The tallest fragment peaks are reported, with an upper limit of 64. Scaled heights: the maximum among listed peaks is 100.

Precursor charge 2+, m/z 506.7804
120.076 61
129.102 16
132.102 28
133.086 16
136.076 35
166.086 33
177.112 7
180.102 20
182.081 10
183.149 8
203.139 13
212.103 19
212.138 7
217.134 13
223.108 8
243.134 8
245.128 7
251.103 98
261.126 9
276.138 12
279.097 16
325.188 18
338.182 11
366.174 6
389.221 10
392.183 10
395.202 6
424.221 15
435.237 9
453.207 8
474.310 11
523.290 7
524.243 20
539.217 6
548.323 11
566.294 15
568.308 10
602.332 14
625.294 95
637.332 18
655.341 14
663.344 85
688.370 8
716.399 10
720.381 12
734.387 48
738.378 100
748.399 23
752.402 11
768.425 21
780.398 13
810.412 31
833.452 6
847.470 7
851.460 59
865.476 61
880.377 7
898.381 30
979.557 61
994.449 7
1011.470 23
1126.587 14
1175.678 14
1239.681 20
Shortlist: {"FPLSHLDAL": "99%"}
Elemental formula: C48H73N11O13
Theoretical neutral mass: 1011.5389 Da
Intensity explained: 16%
Backbone bonds with an ion: 6 of 8
From protein: Ribosomal oxygenase 2 (RIOX2, Q8IUF8)
Position in protein: 419-427
Species: Homo sapiens
Observed mass: 1011.546 Da
Fragment assignments:
* 132.10 = y1
* 203.14 = y2
* 217.13 = a2
* 245.13 = b2
* 568.31 = y5
* 637.33 = y6-H2O
* 655.34 = y6
* 768.43 = y7
* 810.41 = b7
* 847.47 = y8-H2O
* 865.48 = y8

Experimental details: The biological source of the sample is Homo sapiens. These are peptides measured without any protease digest. What were the spectra measured on? Q Exactive.